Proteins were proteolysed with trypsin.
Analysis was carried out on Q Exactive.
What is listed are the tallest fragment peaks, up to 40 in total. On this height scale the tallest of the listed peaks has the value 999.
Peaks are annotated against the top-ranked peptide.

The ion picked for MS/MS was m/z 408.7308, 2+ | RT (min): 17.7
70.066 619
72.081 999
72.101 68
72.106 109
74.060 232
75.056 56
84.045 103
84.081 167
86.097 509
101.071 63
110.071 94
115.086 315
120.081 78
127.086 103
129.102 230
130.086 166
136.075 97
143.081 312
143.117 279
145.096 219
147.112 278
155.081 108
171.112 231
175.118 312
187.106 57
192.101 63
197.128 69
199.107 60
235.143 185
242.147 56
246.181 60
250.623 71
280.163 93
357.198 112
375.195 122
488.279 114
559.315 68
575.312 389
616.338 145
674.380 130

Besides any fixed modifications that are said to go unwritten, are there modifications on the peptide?
No.

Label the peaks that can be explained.
175.118 [y1 +R], 375.195 [y3 +AE], 488.279 [y4 +L], 575.312 [y5 +S], 674.380 [y6 +V], 143.081 [b2 +AA], 242.147 [b3 +V], 115.086 [a2], 143.117 [internal AV-CO], 171.112 [internal AV], 187.106 [internal VS], 72.081 [immonium V], 84.045 [immonium E-H2O], 86.097 [immonium L/I]

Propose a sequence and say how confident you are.
- AAVSLAER (very strong, 99%)